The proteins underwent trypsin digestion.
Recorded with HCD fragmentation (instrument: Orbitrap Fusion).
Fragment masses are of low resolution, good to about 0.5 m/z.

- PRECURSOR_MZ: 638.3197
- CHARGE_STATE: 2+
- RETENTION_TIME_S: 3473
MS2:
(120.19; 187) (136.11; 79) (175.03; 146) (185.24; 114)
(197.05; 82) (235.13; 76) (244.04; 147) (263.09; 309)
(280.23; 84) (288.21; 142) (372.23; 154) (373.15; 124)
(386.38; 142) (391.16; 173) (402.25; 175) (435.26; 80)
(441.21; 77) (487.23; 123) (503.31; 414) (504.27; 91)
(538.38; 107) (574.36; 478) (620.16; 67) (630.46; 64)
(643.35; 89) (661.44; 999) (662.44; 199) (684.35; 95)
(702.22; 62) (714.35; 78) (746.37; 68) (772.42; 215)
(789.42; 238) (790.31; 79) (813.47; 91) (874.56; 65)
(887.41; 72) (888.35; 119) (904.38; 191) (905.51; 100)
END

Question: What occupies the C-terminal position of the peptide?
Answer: R (arginine).

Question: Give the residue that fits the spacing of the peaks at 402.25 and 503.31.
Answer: Difference 101.06, in line with threonine (T) (residue mass 101.05).

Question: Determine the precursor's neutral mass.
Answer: 1274.625 Da; that is (m/z − 1.00728) times 2.

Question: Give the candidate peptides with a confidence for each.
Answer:
1) (pyro)-QIFDQSATNLR [secure, 99%]

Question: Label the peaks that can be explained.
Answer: y1 at 175.03, y2 at 288.21, y3 at 402.25, y4 at 503.31, y5 at 574.36, y6 at 661.44, y7 at 789.42, y8 at 904.38, b3 at 372.23, b4 at 487.23, b6 at 702.22, b8 at 874.56, y6-H2O at 643.35, y7-NH3 at 772.42, y7-H2O++ at 386.38, y8-NH3 at 887.41, b6-H2O at 684.35, a2 at 197.05, imm. F at 120.19, y4 13C at 504.27, y6 13C at 662.44, y7 13C at 790.31, y8 13C at 905.51

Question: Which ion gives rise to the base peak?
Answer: m/z 661.44 is assigned as y6, that is, the last 6 residues (SATNLR), charge 1+.